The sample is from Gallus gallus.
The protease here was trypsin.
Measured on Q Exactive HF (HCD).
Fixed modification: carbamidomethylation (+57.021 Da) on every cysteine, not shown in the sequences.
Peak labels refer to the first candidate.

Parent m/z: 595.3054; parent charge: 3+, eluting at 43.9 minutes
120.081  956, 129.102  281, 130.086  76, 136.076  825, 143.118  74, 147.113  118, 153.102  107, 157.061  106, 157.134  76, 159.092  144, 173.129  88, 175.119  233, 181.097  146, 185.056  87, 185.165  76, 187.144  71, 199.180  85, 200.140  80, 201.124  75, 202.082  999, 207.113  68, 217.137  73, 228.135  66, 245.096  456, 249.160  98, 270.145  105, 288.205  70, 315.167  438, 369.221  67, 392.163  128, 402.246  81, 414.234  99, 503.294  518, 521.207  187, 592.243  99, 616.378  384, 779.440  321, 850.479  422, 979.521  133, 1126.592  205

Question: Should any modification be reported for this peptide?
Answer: Yes, record oxidation on M6.

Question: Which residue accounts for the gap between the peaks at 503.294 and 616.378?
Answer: gap=113.084; residue=leucine or isoleucine (L/I); residue mass=113.084

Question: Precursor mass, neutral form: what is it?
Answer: By the relation M = (m/z − 1.00728) × 3, M is 1782.894 Da.

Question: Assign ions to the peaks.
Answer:
175.119 y1 +R
288.205 y2 +L
402.246 y3 +N
503.294 y4 +T
616.378 y5 +I
779.440 y6 +Y
850.479 y7 +A
979.521 y8 +E
1126.592 y9 +F
202.082 b2 +SN
315.167 b3 +I
414.234 b4 +V
185.056 b2-NH3
200.140 int(NI-CO)
228.135 int(NI)
245.096 int(PM[Oxidation])
392.163 int(PM[Oxidation]F)
521.207 int(PM[Oxidation]FE)
592.243 int(PM[Oxidation]FEA)
120.081 immonium F
136.076 immonium Y

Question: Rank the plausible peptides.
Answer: SNIVPM[Oxidation]FEAYITNLR
Conf.: 99%

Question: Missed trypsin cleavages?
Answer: No, none.

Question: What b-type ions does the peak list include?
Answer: b2, b3 and b4.